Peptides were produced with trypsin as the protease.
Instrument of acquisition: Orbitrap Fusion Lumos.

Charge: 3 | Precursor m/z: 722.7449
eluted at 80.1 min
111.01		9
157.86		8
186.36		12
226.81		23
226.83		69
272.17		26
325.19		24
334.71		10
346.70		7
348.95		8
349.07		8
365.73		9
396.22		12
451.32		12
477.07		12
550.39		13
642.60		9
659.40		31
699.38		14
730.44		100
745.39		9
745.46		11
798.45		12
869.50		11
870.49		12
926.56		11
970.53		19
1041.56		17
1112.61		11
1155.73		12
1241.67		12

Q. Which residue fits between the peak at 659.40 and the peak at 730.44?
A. Delta = 71.04; match: alanine (A) (residue mass 71.04).

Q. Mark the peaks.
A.
* 272.17 = y2
* 699.38 = y6
* 798.45 = y7
* 869.50 = y8
* 970.53 = y9
* 1041.56 = y10
* 1112.61 = y11
* 659.40 = b4
* 730.44 = b5
* 926.56 = b7
* 325.19 = PVQ internal
* 396.22 = APVQ internal

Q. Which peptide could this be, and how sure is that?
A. {"[+304.2071]-SGPLAPVQAATAVEQAVPR": "99%"}

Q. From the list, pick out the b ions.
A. b4, b5 and b7.

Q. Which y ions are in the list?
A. y2, y6, y7, y8, y9, y10 and y11.